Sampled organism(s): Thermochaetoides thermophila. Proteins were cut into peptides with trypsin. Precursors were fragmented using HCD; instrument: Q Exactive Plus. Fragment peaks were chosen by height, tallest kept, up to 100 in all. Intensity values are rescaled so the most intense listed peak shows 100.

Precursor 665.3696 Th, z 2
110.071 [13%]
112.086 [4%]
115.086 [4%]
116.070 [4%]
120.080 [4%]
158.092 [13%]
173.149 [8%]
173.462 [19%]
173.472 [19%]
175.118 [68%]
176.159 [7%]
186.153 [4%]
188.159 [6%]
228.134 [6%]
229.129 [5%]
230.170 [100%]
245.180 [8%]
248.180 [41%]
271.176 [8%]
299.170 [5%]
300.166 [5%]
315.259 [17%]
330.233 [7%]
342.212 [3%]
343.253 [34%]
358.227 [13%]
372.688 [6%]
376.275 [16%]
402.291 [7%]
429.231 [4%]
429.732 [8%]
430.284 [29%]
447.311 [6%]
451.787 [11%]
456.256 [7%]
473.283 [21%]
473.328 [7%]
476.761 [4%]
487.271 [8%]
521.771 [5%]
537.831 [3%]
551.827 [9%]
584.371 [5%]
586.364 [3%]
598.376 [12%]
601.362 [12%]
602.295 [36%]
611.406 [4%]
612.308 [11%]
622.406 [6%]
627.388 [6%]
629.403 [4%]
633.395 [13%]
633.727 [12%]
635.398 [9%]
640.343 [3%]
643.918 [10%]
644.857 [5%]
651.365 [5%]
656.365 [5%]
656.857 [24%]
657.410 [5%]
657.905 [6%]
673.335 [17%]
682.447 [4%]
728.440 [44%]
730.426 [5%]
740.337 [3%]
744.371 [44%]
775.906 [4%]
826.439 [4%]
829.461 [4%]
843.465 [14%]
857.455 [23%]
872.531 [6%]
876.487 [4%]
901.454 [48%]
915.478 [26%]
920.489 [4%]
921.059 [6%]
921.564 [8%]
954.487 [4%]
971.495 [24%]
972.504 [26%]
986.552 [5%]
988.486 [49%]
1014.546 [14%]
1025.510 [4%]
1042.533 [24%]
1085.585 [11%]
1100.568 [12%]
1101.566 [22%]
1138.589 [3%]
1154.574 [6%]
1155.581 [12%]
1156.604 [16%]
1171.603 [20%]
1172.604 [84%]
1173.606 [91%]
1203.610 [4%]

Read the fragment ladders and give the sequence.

The neutral mass is 1328.725 Da for the 2+ precursor at m/z 665.3696.

y series, C-terminal residue first, counted from water plus a proton (19.018):
y1 175.118: +156.100 = R
y? 473.283: +298.165 = a gap that this step does not resolve
y? 586.364: +113.081 = L/I
y? 657.410: +71.046 = A
y? 728.440: +71.030 = A
y? 843.465: +115.025 = D
y? 972.504: +129.039 = E
Subtract the last y ion from the whole peptide (MH+): 357.23 = Q with the terminal +229.16

In the b series, reading runs from the N-terminus and begins at a proton (1.007):
b1 358.227: +357.220 = Q with the terminal +229.16
b2 487.271: +129.044 = E
b3 602.295: +115.024 = D
b4 673.335: +71.040 = A
b5 744.371: +71.036 = A
b6 857.455: +113.084 = L/I
b7 971.495: +114.040 = N
b8 1042.533: +71.038 = A
Remaining mass between the last b ion and MH+ - H2O: 269.19 = possibly L/I + R (order not shown)

b 1042.533 plus y 175.118 differs from the neutral mass plus two protons by 113.09 = L/I

The matched sequence, (+229.16)-QEDAALNALR, has a theoretical mass of 1328.725 Da. These steps cannot tell L from I.

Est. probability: 0.99
Matched peaks: 175.118: y1 | 473.283: y4 | 586.364: y5 | 657.410: y6 | 728.440: y7 | 843.465: y8 | 972.504: y9 | 358.227: b1 | 487.271: b2 | 602.295: b3 | 673.335: b4 | 744.371: b5 | 857.455: b6 | 971.495: b7 | 1042.533: b8 | 158.092: y1-NH3 | 271.176: y2-NH3 | 342.212: y3-NH3 | 456.256: y4-NH3 | 826.439: y8-NH3 | 1025.510: b8-NH3 | 1138.589: b9-NH3 | 330.233: a1 | 829.461: a6 | 656.365: precursor-H2O++ | 656.857: precursor-NH3++ | 299.170: internal-ALN | 112.086: immonium R-NH3 | 230.170: intact tag